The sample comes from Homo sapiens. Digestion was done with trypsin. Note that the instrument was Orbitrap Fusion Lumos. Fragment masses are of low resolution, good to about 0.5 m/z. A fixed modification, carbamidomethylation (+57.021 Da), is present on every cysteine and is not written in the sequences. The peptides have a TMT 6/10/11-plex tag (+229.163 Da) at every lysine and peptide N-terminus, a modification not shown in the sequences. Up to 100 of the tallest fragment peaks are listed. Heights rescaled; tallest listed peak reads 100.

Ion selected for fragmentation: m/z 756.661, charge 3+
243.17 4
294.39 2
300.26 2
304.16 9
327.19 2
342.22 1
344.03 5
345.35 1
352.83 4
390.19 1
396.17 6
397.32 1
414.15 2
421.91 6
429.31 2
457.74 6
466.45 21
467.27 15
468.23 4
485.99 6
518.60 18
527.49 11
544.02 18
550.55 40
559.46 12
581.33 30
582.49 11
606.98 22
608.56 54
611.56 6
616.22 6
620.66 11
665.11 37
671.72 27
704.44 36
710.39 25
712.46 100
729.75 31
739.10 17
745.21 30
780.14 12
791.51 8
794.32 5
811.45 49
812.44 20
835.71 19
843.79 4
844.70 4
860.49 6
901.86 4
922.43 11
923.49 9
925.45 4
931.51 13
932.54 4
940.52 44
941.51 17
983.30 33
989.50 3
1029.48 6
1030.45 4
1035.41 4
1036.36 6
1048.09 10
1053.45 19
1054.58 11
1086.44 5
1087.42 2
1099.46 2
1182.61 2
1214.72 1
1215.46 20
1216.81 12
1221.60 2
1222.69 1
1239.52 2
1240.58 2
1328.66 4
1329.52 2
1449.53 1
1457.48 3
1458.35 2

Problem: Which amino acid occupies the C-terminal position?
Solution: Arginine [R].

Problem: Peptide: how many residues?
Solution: 17 residues long.

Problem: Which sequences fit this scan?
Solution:
#1 CQSVSS(+79.97)AGELETENYER	fairly high, 90%
#2 CQSVS(+79.97)SAGELETENYER	very low, 5%
The peaks do not settle the modification site.

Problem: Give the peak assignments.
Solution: y2 304.16, y3 467.27, y4 581.33, y5 710.39, y6 811.45, y7 940.52, y8 1053.45, y8²⁺ 527.49, y9 1182.61, y10 1239.52, y10²⁺ 620.66, b4 704.44, b5 791.51, b7 1029.48, b8 1086.44, b8²⁺ 544.02, b9 1215.46, b9²⁺ 608.56, b10 1328.66, b10²⁺ 665.11, b11²⁺ 729.75, b12²⁺ 780.14, b15²⁺ 983.30, y6-NH3 794.32, y7-H2O 922.43, b6-H3PO4 860.49, b7-H3PO4 931.51, b7-H3PO4²⁺ 466.45, b9-H3PO4²⁺ 559.46, b13-H2O²⁺ 835.71, y3+i 468.23, y4+i 582.49, y6+i 812.44, b7-H3PO4+i 932.54, y7+i 941.51, b7+i 1030.45, y8+i 1054.58, b8+i 1087.42, y10+i 1240.58, b10+i 1329.52

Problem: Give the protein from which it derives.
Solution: Trimethylguanosine synthase (TGS1, Q96RS0), residues 573 to 589.